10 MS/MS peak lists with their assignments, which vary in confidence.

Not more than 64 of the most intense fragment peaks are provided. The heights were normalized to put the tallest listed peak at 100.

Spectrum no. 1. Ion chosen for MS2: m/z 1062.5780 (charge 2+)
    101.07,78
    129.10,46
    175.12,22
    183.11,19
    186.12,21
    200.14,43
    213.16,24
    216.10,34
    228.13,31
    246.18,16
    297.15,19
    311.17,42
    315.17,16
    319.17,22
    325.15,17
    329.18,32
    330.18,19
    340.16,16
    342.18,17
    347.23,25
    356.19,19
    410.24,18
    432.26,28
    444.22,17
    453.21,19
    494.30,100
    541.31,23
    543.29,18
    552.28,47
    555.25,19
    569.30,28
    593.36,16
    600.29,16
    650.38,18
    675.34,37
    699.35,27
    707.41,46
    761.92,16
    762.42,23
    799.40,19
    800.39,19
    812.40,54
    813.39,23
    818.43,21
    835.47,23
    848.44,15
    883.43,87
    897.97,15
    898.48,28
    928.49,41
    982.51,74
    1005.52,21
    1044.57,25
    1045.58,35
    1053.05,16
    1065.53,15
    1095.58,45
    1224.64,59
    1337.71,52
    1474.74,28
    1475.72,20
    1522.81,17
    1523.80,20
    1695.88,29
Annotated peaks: y1 +R at 175.12, y4 +SLG at 432.26, b7 at 898.48
Candidate: HFTRSRLYFWAINSLGR
Confidence: 60%
Close rivals: something unlisted 40%

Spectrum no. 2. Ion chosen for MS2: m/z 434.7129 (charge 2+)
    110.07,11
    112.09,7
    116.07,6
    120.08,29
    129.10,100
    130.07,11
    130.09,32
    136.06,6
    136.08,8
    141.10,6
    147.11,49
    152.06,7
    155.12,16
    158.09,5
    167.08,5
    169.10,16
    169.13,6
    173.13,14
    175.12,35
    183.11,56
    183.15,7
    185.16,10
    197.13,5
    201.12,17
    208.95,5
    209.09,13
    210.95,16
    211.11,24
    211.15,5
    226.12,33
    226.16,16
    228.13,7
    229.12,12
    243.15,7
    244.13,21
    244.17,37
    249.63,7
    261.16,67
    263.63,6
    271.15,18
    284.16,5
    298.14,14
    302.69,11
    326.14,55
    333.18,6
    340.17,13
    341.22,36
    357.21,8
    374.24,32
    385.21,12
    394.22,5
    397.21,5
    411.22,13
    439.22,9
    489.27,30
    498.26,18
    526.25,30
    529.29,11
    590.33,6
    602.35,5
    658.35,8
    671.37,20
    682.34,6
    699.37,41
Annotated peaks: y1 +K at 147.11, y2 +N at 261.16, y3 +L at 374.24, y4 +D at 489.27, y5 +L at 602.35, y1-H2O at 129.10, y1-NH3 at 130.09, y2-H2O at 243.15, y2-NH3 at 244.13, y3-NH3 at 357.21, y6-H3PO4 at 671.37, b2-H3PO4 at 169.10, b4-H3PO4 at 397.21
Candidate: VS[+79.9663]LDLNK
Confidence: 99%
Molecular formula: C34H62N9O15P | Share of listed intensity explained: 34% | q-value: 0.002

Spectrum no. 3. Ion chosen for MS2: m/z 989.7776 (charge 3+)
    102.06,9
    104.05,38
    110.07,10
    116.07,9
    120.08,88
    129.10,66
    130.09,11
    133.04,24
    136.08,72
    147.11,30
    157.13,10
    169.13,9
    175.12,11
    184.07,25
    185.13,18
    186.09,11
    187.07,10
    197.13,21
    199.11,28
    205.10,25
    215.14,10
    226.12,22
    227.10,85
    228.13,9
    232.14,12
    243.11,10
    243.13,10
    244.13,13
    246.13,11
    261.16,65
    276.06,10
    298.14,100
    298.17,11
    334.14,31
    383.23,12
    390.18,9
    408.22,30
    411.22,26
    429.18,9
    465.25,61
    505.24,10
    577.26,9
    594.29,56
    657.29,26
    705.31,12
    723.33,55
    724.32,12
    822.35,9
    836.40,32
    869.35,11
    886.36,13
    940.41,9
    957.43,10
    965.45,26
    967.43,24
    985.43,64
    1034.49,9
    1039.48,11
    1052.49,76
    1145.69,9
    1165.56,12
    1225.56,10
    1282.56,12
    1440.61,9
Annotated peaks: no ion series assigned
Candidate: unidentified

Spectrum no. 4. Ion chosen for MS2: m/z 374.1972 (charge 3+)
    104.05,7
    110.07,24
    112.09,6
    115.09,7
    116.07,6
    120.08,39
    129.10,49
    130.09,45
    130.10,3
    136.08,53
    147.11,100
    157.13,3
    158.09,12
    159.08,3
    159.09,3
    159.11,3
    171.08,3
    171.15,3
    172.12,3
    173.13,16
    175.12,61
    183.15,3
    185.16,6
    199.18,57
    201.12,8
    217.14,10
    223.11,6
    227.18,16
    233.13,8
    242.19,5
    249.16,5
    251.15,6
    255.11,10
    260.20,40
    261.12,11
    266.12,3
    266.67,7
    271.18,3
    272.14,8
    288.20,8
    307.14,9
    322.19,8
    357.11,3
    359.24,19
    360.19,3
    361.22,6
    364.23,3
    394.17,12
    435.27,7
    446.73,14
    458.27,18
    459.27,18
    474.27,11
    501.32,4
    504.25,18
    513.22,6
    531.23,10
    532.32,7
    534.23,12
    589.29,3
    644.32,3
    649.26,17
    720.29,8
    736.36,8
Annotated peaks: y1 +R at 175.12, y2 +L at 288.20, y3 +A at 359.24, y4 +D at 474.27, y5 +D at 589.29, y6 +F at 736.36, y7 2+ +R at 446.73, y8 2+ +D at 504.25, y1-NH3 at 158.09, y2-NH3 at 271.18, a2 at 201.12, int. DRFD at 534.23, imm R-NH3 at 112.09, imm F at 120.08
Candidate: LDRFDDALR
Confidence: 90%
Molecular formula: C48H77N15O16 | Share of listed intensity explained: 25%

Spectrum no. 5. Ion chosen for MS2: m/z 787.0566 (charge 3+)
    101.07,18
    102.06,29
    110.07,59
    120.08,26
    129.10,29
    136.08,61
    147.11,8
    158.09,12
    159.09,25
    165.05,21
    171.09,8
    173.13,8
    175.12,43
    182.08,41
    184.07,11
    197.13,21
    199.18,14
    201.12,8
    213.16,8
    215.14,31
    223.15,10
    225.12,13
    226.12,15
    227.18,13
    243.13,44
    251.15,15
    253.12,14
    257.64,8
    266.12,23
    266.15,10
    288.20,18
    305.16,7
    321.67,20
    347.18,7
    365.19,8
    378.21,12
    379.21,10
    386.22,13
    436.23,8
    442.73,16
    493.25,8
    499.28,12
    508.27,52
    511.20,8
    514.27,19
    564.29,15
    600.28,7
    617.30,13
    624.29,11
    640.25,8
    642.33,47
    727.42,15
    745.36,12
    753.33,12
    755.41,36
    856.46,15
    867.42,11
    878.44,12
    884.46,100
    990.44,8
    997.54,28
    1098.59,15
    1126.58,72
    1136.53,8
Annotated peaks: no ion series assigned
Candidate: none found

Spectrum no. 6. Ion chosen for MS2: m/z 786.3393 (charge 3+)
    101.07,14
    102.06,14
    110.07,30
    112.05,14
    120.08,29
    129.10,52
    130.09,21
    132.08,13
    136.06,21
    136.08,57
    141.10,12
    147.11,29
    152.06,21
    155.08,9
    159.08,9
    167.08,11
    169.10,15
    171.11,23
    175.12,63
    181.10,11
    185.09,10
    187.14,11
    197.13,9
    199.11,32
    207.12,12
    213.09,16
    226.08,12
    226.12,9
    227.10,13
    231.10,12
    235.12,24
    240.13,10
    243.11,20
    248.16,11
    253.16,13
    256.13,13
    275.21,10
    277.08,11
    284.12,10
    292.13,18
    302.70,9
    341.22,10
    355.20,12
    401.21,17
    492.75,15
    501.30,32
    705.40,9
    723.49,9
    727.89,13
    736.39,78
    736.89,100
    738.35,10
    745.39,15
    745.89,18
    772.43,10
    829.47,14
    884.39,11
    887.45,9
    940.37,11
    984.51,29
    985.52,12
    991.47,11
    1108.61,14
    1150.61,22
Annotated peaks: no ion series assigned
Candidate: none found

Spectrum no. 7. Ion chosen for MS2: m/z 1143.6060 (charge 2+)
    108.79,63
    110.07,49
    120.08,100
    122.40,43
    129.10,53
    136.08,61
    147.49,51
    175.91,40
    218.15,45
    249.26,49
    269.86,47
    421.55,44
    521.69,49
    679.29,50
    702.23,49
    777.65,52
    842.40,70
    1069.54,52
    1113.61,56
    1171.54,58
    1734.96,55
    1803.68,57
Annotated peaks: no ion series assigned
Candidate: no peptide assigned

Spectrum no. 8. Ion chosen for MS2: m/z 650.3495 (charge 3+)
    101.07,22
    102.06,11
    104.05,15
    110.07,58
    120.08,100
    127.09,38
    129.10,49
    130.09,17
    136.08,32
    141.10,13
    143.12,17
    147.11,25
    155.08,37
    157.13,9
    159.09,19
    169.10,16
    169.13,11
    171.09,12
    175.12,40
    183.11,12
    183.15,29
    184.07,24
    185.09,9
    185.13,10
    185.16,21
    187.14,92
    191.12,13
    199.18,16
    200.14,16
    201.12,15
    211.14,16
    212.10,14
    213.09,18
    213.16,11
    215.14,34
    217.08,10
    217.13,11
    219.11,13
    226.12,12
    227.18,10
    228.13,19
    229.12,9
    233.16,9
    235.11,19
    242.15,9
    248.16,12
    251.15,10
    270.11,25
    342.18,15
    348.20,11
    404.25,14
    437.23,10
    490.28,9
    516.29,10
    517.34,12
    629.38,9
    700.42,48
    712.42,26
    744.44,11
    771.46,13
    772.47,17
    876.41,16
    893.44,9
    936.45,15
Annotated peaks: no ion series assigned
Candidate: no reliable match

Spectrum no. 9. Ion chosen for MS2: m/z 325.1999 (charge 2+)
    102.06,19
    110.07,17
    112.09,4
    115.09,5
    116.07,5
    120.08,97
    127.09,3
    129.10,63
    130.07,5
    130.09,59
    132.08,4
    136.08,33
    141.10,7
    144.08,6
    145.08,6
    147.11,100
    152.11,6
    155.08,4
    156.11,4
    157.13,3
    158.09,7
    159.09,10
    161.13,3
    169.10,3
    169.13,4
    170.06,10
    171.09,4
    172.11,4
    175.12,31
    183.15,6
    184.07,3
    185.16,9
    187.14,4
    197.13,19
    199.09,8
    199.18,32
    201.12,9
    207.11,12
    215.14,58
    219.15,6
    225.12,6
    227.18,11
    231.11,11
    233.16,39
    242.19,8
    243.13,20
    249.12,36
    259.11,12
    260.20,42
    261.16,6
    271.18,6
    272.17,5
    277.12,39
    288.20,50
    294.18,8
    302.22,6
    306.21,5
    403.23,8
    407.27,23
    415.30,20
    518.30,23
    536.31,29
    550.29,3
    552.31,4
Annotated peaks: no ion series assigned
Candidate: unidentified

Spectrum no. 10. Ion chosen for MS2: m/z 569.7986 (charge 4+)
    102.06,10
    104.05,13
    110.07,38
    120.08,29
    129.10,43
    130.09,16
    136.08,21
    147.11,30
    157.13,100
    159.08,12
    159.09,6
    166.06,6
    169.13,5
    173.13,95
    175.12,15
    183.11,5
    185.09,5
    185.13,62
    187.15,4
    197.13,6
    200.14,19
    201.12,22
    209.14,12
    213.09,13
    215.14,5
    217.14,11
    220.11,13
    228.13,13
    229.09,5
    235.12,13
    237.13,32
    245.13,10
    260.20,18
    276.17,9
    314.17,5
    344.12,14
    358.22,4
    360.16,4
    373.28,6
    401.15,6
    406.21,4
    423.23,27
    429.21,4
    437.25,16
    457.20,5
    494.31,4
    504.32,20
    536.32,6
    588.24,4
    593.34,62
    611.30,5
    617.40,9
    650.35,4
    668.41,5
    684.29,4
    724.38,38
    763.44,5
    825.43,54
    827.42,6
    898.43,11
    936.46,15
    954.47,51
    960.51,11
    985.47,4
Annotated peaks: no ion series assigned
Candidate: not identified

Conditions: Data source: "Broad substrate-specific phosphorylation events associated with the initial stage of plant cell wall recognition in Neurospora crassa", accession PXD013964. The sample analysed here came from Neurospora crassa. Proteins were proteolysed with trypsin. MS instrument: Q Exactive.